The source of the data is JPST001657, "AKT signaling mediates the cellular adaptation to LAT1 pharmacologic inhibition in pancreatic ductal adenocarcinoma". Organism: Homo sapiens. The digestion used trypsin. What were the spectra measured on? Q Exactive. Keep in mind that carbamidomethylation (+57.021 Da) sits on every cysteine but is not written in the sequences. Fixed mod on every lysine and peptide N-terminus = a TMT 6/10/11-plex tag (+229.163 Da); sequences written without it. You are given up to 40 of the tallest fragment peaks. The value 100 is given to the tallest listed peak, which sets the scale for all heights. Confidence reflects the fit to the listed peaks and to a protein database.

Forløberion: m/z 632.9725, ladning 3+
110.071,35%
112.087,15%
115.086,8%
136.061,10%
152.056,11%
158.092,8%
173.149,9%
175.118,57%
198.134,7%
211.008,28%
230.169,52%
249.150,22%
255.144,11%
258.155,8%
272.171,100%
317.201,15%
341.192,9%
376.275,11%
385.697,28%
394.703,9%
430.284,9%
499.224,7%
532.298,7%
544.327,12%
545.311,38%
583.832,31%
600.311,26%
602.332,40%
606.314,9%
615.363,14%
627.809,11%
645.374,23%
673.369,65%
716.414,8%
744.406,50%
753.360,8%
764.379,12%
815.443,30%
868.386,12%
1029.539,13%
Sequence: SLDGAAAVDSADRS[+79.9663]PR
Reliability: very strong
PTMs: phosphorylation on S14; Molecular formula: C71[13C]4H127N23[15N]O31P; Calculated mass: 1895.8941 Da; Intensity explained: 73%; Bonds covered: 10 of 15; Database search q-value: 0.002; Protein's organism: Homo sapiens; Neutral mass: 1895.896 Da; Order taken from the database: V8-D9, S10-S14
Annotation:
immonium R-NH3	112.087
y1-NH3+	158.092
y1+	175.118
cleaved tag	230.169
y4-H3PO4++	249.150
y2-NH3+	255.144
y2+	272.171
b1+	317.201
y3-H3PO4+	341.192
y7-H3PO4++	385.697
b2+	430.284
b3+	545.311
p-H3PO4+++	600.311
b4+	602.332
y13-H3PO4++	627.809
a5+	645.374
b5+	673.369
a6+	716.414
b6+	744.406
b14-H3PO4++	764.379
b7+	815.443
b9+	1029.539